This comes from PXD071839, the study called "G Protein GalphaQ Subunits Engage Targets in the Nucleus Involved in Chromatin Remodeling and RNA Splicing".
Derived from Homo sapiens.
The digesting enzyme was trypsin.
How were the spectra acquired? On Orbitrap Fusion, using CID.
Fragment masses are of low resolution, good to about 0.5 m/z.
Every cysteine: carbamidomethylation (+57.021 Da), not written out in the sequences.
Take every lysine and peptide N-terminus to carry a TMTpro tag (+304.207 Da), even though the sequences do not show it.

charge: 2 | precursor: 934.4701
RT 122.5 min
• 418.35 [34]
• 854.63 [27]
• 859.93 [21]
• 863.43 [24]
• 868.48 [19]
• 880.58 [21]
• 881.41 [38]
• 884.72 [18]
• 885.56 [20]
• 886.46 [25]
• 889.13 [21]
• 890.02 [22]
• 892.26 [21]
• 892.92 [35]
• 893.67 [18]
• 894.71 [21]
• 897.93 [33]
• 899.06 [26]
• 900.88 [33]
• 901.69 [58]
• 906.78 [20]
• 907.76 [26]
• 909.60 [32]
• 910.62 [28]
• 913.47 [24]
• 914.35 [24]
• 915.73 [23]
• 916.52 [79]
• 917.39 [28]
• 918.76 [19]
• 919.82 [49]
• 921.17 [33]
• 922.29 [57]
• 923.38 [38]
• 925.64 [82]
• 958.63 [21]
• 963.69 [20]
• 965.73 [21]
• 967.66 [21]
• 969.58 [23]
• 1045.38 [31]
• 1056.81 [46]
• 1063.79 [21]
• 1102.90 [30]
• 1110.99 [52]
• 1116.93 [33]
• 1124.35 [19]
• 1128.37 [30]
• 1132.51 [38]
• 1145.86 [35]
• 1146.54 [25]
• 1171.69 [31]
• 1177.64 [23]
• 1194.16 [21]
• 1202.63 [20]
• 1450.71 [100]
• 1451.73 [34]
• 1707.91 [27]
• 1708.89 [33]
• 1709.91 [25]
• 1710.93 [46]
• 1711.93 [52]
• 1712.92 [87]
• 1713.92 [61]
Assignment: LGGGFSSGGFSGGSFSR (85%) / anything else (15%)
Modifications: only the fixed ones
Chemical formula: C76[13C]7H123N21[15N]2O26
Monoisotopic mass: 1866.9185 Da
Error: +3.8 ppm
Bonds covered: 6 of 16
From protein: Keratin, type I cytoskeletal 10 (KRT10, P13645)
Position in protein: 43-59
Organism: Homo sapiens
Neutral mass: 1866.926 Da
Peptide ends: one end was not made by the enzyme
Order not shown by the fragments: G2-F5, G9-F10, S11-R17
Matched peaks: [(418.35, "b(1)"), (901.69, "y(9)"), (925.64, "prec-H2O++"), (958.63, "y(10)"), (967.66, "b(8)"), (1045.38, "y(11)"), (1132.51, "y(12)"), (1171.69, "b(10)"), (1450.71, "y(16)"), (1451.73, "y(16) iso1")]